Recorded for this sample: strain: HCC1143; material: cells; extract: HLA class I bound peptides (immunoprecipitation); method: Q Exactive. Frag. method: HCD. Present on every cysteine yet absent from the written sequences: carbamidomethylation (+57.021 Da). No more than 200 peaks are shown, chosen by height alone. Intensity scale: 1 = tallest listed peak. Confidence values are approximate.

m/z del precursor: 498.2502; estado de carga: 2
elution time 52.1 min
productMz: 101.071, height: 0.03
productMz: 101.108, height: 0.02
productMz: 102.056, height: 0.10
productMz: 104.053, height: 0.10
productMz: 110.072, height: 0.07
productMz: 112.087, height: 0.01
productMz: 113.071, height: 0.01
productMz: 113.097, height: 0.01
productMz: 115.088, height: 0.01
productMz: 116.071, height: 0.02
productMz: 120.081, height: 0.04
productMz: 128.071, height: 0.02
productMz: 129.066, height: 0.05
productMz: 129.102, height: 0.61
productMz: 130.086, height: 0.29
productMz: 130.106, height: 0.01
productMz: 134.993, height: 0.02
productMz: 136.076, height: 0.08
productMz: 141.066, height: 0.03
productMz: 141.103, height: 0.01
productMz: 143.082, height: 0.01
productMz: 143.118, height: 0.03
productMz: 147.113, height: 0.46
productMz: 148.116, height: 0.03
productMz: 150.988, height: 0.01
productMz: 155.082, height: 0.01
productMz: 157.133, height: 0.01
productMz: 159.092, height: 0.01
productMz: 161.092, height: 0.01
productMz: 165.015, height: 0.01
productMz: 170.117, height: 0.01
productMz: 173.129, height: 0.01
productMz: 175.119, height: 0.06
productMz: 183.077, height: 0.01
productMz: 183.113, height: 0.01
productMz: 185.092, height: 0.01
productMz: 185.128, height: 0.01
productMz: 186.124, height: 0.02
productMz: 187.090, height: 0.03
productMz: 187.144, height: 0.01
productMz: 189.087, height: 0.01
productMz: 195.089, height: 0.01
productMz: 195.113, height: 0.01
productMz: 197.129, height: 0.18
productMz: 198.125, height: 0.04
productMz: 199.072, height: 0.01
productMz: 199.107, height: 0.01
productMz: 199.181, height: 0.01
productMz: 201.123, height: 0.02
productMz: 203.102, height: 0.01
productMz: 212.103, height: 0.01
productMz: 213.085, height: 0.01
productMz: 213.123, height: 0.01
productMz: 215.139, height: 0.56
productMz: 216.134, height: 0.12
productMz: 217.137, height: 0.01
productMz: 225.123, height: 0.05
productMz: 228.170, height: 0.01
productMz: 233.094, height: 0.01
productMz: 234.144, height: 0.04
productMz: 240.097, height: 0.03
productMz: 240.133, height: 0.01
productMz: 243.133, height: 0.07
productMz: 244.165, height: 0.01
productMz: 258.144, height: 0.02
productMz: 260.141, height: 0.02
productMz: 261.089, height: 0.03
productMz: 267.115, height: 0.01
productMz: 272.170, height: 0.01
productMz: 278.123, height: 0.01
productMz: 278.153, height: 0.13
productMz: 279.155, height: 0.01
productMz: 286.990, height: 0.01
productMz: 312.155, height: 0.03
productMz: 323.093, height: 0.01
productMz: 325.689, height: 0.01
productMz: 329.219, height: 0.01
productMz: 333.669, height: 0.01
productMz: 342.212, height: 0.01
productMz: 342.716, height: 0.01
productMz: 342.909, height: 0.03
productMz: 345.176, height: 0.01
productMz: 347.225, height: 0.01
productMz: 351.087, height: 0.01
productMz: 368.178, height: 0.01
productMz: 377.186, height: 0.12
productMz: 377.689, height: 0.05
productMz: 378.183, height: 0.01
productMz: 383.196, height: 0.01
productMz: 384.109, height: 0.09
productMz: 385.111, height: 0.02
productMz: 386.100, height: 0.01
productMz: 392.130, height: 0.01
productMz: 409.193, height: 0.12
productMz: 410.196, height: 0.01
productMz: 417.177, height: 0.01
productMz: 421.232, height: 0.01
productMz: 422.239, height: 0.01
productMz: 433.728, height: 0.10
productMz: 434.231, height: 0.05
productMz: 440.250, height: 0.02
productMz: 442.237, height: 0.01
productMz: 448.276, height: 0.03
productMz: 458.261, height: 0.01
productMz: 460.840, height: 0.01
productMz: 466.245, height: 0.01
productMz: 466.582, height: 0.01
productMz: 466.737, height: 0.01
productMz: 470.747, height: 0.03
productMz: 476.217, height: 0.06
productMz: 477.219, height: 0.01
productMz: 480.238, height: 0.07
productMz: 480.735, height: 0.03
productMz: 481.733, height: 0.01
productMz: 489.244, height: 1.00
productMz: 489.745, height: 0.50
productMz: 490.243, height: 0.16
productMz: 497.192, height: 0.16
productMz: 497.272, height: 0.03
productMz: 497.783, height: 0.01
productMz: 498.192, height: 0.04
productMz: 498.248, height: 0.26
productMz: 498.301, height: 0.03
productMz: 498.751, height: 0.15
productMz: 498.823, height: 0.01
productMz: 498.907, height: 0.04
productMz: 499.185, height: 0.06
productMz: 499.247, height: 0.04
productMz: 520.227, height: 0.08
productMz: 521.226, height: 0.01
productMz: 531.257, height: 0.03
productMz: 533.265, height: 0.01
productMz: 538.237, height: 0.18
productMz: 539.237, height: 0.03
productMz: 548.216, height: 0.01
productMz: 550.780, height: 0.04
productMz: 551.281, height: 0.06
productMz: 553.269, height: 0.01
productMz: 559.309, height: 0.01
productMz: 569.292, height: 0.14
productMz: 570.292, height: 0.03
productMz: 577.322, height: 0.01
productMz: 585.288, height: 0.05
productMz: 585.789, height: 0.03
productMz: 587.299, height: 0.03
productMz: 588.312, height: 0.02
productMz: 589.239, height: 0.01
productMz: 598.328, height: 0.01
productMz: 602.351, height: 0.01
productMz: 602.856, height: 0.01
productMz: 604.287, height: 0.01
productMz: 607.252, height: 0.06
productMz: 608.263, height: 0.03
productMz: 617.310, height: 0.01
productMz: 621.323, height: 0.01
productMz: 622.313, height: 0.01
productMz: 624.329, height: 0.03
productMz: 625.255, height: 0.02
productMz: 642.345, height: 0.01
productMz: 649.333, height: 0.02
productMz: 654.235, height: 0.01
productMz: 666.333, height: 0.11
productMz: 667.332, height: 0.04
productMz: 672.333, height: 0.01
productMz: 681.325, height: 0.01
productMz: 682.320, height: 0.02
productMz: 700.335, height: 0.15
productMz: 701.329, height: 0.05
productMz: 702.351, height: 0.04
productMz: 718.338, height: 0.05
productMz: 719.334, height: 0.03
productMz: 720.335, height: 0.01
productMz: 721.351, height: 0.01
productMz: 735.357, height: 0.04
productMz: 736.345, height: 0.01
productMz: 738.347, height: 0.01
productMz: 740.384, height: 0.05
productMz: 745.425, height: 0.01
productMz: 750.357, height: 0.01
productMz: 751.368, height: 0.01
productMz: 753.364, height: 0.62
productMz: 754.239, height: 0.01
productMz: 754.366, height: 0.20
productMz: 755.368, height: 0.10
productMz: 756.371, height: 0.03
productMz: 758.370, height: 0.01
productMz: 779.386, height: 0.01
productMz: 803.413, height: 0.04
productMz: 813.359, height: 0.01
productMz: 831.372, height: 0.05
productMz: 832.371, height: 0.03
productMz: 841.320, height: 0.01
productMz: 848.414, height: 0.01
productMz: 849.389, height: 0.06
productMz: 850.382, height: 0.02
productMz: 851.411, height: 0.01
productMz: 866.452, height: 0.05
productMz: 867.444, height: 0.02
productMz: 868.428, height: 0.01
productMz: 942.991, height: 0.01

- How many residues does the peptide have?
  Its length is 8 residues.

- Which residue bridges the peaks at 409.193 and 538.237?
  They sit 129.044 apart, and that matches glutamate (E) (residue mass 129.043).

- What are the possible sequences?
    ELSKEMMK (99%)

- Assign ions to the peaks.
  101.11 -> immonium K; 102.06 -> a1; 104.05 -> immonium M; 129.10 -> y1-H2O; 130.09 -> y1-NH3; 130.11 -> y1-H2O iso1; 147.11 -> y1; 148.12 -> y1 iso1; 173.13 -> internal-LS-CO; 183.11 -> internal-LS-H2O; 198.13 -> internal-SK-H2O; 201.12 -> internal-LS; 215.14 -> a2; 216.13 -> internal-SK; 217.14 -> internal-SK iso1; 225.12 -> b2-H2O; 233.09 -> internal-EM-CO; 240.13 -> internal-KE-H2O; 243.13 -> b2; 258.14 -> internal-KE; 260.14 -> y2-H2O; 261.09 -> internal-EM; 278.15 -> y2; 279.16 -> y2 iso1; 312.16 -> b3-H2O; 329.22 -> internal-LSK; 333.67 -> y5²⁺; 345.18 -> internal-SKE; 368.18 -> y6-H2O²⁺; 377.19 -> y6²⁺; 377.69 -> y6²⁺ iso1; 392.13 -> internal-EMM; 409.19 -> y3; 410.20 -> y3 iso1; 433.73 -> y7²⁺; 434.23 -> y7²⁺ iso1; 440.25 -> b4-H2O; 458.26 -> b4; 476.22 -> internal-SKEM; 477.22 -> internal-SKEM iso1; 489.24 -> parent-H2O²⁺; 489.75 -> parent-H2O²⁺ iso1; 490.24 -> parent-H2O²⁺ iso2; 498.25 -> parent²⁺; 498.75 -> parent²⁺ iso1; 520.23 -> y4-H2O; 521.23 -> y4-H2O iso1; 538.24 -> y4; 539.24 -> y4 iso1; 559.31 -> a5; 569.29 -> b5-H2O; 570.29 -> b5-H2O iso1; 587.30 -> b5; 666.33 -> y5; 667.33 -> y5 iso1; 700.34 -> b6-H2O; 718.34 -> b6; 735.36 -> y6-H2O; 736.35 -> y6-NH3; 753.36 -> y6; 754.37 -> y6 iso1; 755.37 -> y6 iso2; 756.37 -> y6 iso3; 831.37 -> b7-H2O; 832.37 -> b7-H2O iso1; 849.39 -> b7; 866.45 -> y7

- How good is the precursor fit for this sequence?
  By calculation the m/z is 498.2486, which means an error of +3.1 ppm.

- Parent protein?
  Charged multivesicular body protein 3 (CHMP3, Q9Y3E7), residues 129 to 136.